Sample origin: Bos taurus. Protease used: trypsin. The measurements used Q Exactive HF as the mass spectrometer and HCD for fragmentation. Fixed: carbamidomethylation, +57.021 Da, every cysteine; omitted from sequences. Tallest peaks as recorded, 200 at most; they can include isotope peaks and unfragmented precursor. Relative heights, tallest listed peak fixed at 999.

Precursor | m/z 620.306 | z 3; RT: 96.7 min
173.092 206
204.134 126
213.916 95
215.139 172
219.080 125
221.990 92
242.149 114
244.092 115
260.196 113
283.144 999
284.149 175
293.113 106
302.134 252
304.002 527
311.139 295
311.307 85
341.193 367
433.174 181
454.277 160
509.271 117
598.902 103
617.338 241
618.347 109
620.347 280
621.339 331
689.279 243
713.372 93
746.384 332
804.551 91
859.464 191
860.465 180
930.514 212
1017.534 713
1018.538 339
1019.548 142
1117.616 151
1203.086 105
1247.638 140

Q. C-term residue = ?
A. Lysine [K].

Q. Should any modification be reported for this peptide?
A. The answer is no.

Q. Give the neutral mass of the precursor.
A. Mass (neutral) 1857.896 Da, computed as (m/z − 1.00728) × 3.

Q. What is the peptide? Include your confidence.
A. {"FYTAEMVSALEYLHGK": "99%"}

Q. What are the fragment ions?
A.
ion	m/z
int(TA)	173.092
y2	204.134
a2	283.144
a2 M+1	284.149
int(EY)	293.113
int(TAE)	302.134
b2	311.139
y3	341.193
int(TAEM)	433.174
y4	454.277
y9^2	509.271
y5	617.338
y5 M+1	618.347
y6	746.384
y7	859.464
y7 M+1	860.465
y8	930.514
y9	1017.534
y9 M+1	1018.538
y9 M+2	1019.548
y11	1247.638